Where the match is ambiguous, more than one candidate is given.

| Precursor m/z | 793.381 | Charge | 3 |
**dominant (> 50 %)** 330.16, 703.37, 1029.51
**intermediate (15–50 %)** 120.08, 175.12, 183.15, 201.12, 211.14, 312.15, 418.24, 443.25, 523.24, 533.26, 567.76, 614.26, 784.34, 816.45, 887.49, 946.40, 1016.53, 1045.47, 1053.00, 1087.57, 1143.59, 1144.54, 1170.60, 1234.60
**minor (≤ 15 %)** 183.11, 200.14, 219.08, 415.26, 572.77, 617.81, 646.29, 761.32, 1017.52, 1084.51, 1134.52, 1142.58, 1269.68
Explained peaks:
  175.12 y_1+ +R
  418.24 y_3+ +KD
  533.26 y_4+ +D
  703.37 y_6+ +GI
  816.45 y_7+ +I
  887.49 y_8+ +A
  1016.53 y_9+ +E
  1087.57 y_10+ +A
  1234.60 y_11+ +M(ox)
  617.81 y_11++
  1084.51 y_20++
  211.14 b_2+ +PL
  614.26 b_6+
  761.32 b_7+ +F
  946.40 b_9+ +GQ
  1045.47 b_10+ +V
  1144.54 b_11+ +V
  1170.60 y_11-CH4SO+
  1269.68 y_12-CH4SO+
  183.15 a_2+
  219.08 internal-M(ox)A
  120.08 imm(F)
Likeliest peptide: PLGEGC(cam)FGQVVM(ox)AEAIGIDKDR
Estimated confidence: very high, 99%
Other possibilities: none
Modifications: carbamidomethylation on C6 and oxidation on M12
Formula: C101H164N28O34S2
Intensity explained: 60%
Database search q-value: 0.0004
Protein match: Fibroblast growth factor receptor 3 (FGFR3, P22607)
Neutral mass: 2377.121 Da
Order not fixed by the main ion series: P1-L2, G3-C6, G8-Q9, G17-I18, K20-D21

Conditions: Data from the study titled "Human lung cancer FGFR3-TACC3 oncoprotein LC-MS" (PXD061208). The sample derives from Homo sapiens. The study looks for interaction partners that may mediate oncogenesis driven by the FGFR3-TACC3 fusion in lung cancer. FLAG immunoprecipitates from A549 cells expressing FGFR3 or one of two FGFR3-TACC3 fusion variants (FTS, FTL) were analysed by label-free quantitative proteomics. Experimental condition: strain: A549; material: cell lysate immunoprecipitate; genotype: FGFR3 overexpression; extract: anti-FLAG immunoprecipitation. Protein cleavage by trypsin. Instrument: Orbitrap Exploris 480 (fragmentation by HCD).